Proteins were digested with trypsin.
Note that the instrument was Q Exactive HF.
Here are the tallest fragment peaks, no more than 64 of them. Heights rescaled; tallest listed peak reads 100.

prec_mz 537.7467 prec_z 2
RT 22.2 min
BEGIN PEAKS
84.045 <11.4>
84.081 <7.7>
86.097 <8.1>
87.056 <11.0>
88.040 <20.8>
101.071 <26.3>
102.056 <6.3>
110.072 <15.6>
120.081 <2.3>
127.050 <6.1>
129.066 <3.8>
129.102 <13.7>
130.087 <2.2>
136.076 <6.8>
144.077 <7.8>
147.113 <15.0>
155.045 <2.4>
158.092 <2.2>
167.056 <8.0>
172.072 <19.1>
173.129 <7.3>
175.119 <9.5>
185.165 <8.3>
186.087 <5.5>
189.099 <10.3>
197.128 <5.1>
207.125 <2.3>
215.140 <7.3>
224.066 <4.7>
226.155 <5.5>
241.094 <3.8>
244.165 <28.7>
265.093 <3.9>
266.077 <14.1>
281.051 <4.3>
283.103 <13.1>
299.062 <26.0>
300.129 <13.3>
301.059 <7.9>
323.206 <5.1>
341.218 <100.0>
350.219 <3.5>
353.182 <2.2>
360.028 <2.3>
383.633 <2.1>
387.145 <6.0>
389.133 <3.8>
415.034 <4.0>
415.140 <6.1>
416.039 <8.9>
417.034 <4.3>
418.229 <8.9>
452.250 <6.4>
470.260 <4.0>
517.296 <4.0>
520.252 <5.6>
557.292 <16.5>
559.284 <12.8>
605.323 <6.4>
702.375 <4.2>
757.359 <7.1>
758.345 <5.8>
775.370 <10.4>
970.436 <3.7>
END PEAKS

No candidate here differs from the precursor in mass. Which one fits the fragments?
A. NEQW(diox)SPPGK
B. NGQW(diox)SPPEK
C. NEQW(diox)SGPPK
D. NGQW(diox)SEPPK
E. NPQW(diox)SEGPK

D
Matched b and y ions: 1 for A, 6 for B, 3 for C, 8 for D and 2 for E.

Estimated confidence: 90%
Peaks accounted for:
- imm E-H2O, 84.045
- imm K-NH3, 84.081
- a1, 87.056
- imm Q, 101.071
- imm E, 102.056
- y1-H2O, 129.102
- y1-NH3, 130.087
- a2, 144.077
- y1, 147.113
- b2-NH3, 155.045
- internal-GQ-CO, 158.092
- b2, 172.072
- internal-GQ, 186.087
- y2-H2O, 226.155
- y2, 244.165
- b3-NH3, 283.103
- b3, 300.129
- y3-H2O, 323.206
- y3, 341.218
- y4-H2O, 452.250
- y4, 470.260
- y5, 557.292
- y6-H2O, 757.359
- y6, 775.370